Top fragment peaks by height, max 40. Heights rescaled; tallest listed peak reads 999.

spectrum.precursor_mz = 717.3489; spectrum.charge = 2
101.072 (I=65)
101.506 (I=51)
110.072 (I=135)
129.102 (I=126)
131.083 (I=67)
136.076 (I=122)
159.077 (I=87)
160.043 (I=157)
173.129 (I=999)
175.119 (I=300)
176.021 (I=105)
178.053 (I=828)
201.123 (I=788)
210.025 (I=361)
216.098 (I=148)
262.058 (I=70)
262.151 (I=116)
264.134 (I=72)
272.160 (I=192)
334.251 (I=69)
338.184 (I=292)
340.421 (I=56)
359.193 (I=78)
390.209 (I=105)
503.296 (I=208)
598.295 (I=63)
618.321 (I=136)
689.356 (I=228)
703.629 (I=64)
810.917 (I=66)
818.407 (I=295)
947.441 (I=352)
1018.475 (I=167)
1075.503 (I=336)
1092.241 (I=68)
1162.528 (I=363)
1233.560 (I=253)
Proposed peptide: SLASGAEEADIQSR
Posterior probability: 0.99
PTMs: none | Protein: A-kinase anchor protein 7-like phosphoesterase domain-containing protein (LtaPh_3207000, A0A640KNW8) | Organism: Leishmania tarentolae | Precursor neutral mass: 1432.683 Da | Residues whose order the peaks leave open: S1-L2
Peak labels:
175.119: y1
262.151: y2
390.209: y3
503.296: y4
618.321: y5
689.356: y6
818.407: y7
947.441: y8
1018.475: y9
1075.503: y10
1162.528: y11
1233.560: y12
201.123: b2
272.160: b3
359.193: b4
173.129: a2
131.083: AS-28 internal
159.077: AS internal
216.098: QS internal
101.072: immonium Q

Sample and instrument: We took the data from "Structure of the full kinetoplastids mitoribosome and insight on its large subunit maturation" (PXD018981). Species listed for the study: Leishmania tarentolae and Trypanosoma cruzi cruzi. Cleavage enzyme: trypsin. Instrument: Q Exactive, HCD.